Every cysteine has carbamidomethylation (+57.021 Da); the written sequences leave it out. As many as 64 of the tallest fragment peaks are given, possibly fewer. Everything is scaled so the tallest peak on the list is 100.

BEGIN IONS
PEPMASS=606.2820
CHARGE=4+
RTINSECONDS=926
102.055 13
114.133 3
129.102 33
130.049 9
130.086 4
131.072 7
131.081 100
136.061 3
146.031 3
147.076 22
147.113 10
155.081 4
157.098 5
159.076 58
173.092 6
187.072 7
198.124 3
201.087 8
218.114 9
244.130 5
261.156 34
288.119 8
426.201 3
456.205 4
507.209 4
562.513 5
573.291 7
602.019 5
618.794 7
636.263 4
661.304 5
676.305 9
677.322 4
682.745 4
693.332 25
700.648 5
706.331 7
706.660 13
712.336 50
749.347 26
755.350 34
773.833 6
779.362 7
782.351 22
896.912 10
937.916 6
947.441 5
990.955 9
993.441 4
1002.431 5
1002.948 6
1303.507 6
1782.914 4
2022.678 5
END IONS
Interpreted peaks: 147.113 (y1) | 261.156 (y2) | 131.081 (y2 2+) | 636.263 (y5) | 426.201 (y7 2+) | 618.794 (y10 2+) | 676.305 (y11 2+) | 782.351 (y13 2+) | 896.912 (y15 2+) | 947.441 (y16 2+) | 990.955 (y17 2+) | 693.332 (y18 3+) | 712.336 (y19 3+) | 755.350 (y20 3+) | 159.076 (b2) | 288.119 (b3) | 129.102 (y1-H2O) | 130.086 (y1-NH3) | 244.130 (y2-NH3) | 773.833 (y13-NH3 2+) | 602.019 (p-NH3 4+) | 155.081 (GP internal) | 173.092 (AE-CO internal) | 187.072 (EG internal) | 201.087 (AE internal) | 456.205 (KPDD internal) | 102.055 (imm(E))
Top hit: SAEGPSTTKPDDKEQSKEMN(+0.98)NK
Probability: 98%
Close rivals: none
Modified residues: deamidation on N20; Molecular formula: C97H160N28O42S; Theoretical neutral mass: 2421.0966 Da; Error: +1.0 ppm; Cleavages seen: 13 of 21; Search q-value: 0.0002; Protein: Microtubule-associated protein 6 (MAP6, Q96JE9); Location: 412-433; Residues whose order the peaks leave open: S1-A2, T8-K9, P10-D11, K13-Q15, S16-K17, E18-N20

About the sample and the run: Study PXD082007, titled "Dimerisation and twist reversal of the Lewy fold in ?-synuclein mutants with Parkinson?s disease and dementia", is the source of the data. The sample is from Homo sapiens. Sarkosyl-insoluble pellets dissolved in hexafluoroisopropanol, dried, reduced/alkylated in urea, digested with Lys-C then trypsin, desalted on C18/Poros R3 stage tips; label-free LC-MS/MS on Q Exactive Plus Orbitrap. Experimental condition: material: brain; extract: sarkosyl-insoluble fraction; method: label-free LC-MS/MS, Q Exactive Plus. Digested with trypsin. The peptide ions were fragmented by HCD.